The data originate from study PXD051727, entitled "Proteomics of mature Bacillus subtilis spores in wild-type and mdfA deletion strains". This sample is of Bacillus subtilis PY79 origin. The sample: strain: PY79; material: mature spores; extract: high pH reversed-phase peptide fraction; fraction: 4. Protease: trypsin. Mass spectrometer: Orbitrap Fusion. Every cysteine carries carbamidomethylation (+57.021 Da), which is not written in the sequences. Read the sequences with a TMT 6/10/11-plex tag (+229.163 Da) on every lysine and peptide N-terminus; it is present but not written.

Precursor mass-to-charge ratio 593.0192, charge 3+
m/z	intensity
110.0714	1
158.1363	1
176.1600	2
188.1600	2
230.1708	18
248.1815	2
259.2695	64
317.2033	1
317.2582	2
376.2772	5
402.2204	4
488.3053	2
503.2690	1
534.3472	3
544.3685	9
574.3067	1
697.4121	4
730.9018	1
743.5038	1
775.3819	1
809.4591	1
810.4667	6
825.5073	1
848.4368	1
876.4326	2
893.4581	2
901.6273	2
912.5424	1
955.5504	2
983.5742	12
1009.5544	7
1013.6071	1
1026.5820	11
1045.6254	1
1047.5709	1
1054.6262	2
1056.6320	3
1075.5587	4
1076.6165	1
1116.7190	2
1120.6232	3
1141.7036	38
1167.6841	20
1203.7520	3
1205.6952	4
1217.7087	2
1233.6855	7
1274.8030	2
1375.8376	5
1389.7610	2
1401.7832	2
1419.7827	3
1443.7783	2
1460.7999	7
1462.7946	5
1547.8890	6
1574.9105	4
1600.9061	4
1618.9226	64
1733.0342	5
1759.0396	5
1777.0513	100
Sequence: GDTASGGTKPAK
Certainty: 90%
Modifications: only the fixed ones
Formula: C68[13C]12H136N17[15N]3O24
Mass error: +0.4 ppm
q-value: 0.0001
Organism: Bacillus subtilis
Observed mass: 1776.036 Da
Order not fixed by the main ion series: G1-D2, P10-A11
Peak labels:
110.0714	1	n/a
158.1363	1	n/a
176.1600	2	n/a
188.1600	2	n/a
230.1708	18	whole tag
248.1815	2	n/a
259.2695	64	n/a
317.2033	1	n/a
317.2582	2	n/a
376.2772	5	y1
402.2204	4	b2
488.3053	2	n/a
503.2690	1	b3
534.3472	3	n/a
544.3685	9	y3
574.3067	1	b4
697.4121	4	n/a
730.9018	1	n/a
743.5038	1	n/a
775.3819	1	b7
809.4591	1	n/a
810.4667	6	n/a
825.5073	1	n/a
848.4368	1	a8
876.4326	2	b8
893.4581	2	n/a
901.6273	2	y4
912.5424	1	n/a
955.5504	2	n/a
983.5742	12	n/a
1009.5544	7	n/a
1013.6071	1	n/a
1026.5820	11	n/a
1045.6254	1	n/a
1047.5709	1	n/a
1054.6262	2	n/a
1056.6320	3	n/a
1075.5587	4	n/a
1076.6165	1	n/a
1116.7190	2	y7
1120.6232	3	n/a
1141.7036	38	n/a
1167.6841	20	n/a
1203.7520	3	y8
1205.6952	4	a9
1217.7087	2	n/a
1233.6855	7	b9
1274.8030	2	n/a
1375.8376	5	y10
1389.7610	2	n/a
1401.7832	2	b11
1419.7827	3	n/a
1443.7783	2	n/a
1460.7999	7	n/a
1462.7946	5	n/a
1547.8890	6	n/a
1574.9105	4	n/a
1600.9061	4	n/a
1618.9226	64	n/a
1733.0342	5	n/a
1759.0396	5	n/a
1777.0513	100	precursor